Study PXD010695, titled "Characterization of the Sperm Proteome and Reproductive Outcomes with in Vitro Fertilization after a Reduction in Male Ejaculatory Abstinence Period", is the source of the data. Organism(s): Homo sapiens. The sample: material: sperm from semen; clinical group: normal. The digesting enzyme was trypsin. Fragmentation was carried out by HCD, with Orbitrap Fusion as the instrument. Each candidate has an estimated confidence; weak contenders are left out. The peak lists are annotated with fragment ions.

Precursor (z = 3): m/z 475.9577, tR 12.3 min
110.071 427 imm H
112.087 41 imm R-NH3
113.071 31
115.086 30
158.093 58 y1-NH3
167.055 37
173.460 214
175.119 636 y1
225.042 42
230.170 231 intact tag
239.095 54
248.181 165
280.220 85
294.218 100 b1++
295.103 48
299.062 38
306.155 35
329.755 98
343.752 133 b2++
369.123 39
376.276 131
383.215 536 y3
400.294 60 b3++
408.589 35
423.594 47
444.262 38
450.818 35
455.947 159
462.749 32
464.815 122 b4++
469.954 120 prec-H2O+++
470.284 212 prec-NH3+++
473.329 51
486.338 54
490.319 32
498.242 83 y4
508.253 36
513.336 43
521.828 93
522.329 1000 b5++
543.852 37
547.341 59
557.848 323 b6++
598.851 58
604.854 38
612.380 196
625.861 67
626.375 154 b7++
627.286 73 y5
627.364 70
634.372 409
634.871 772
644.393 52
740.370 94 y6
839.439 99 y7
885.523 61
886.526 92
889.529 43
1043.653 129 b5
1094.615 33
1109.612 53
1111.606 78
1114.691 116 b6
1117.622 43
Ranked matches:
  (+229.16)-K(+229.16)VLEDAHR (99%)
PTMs: a TMT 6/10/11-plex tag on the N-terminus and a TMT 6/10/11-plex tag on K1
Monoisotopic mass: 1424.8505 Da
Mass error: +0.5 ppm
Intensity explained: 55%
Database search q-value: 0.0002
Protein: Uncharacterized protein C1orf50 (C1orf50, Q9BV19)
Location: 94-101